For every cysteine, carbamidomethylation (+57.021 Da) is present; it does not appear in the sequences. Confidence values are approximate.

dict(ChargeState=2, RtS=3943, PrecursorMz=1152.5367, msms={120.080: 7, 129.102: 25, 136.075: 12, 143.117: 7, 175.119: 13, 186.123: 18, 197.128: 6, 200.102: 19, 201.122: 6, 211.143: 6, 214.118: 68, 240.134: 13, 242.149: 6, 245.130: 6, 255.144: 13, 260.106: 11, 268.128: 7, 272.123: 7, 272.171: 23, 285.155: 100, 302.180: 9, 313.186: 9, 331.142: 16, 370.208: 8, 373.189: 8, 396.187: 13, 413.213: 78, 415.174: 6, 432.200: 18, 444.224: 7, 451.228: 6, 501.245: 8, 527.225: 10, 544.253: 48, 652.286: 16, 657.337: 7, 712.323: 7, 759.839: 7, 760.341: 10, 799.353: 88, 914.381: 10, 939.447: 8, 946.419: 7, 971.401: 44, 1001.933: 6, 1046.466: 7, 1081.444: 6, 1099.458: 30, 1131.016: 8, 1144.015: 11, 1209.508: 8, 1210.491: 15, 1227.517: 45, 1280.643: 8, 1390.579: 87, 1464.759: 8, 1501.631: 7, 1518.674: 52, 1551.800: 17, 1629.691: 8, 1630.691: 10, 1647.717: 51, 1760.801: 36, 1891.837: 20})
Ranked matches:
1) (carb)-GIAQMLEKYQQGDFGYCPR [99%]
PTMs: carbamylation on the N-terminus
Precursor mass error: +5.4 ppm
Explained intensity: 85%
From protein: Casein kinase II subunit beta (CSNK2B, P67870)
Protein positions: 93-111
Taxon: Homo sapiens
Precursor neutral mass: 2303.059 Da
Residues the ladder does not order: G1-I2, G15-Y16
Peak assignments: 120.080 immonium F, 136.075 immonium Y, 175.119 y1, 186.123 a2, 200.102 int(AQ), 214.118 b2, 245.130 int(ML), 255.144 y2-NH3, 260.106 int(QM), 272.171 y2, 285.155 b3, 313.186 int(IAQ), 331.142 int(AQM), 373.189 int(QML), 396.187 b4-NH3, 413.213 b4, 415.174 y3-NH3, 432.200 y3, 444.224 int(IAQM), 527.225 b5-NH3, 544.253 b5, 652.286 y5, 657.337 b6, 759.839 y12^2+, 760.341 y12^2+ 13C, 799.353 y6, 914.381 y7, 946.419 y15^2+, 971.401 y8, 1001.933 y16-NH3^2+, 1081.444 y9-H2O, 1099.458 y9, 1144.015 precursor-NH3^2+, 1209.508 y10-H2O, 1210.491 y10-NH3, 1227.517 y10, 1390.579 y11, 1518.674 y12, 1630.691 y13-NH3, 1647.717 y13, 1760.801 y14, 1891.837 y15

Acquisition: Species of origin: Homo sapiens. Sample conditions: clinical group: histologically normal; time: fetal; material: testis; extract: basic reversed-phase peptide fractionation; method: basic reversed-phase fractionation, LTQ Orbitrap Elite; fraction: 14. The protease here was trypsin. Tandem mass spectra were obtained by HCD.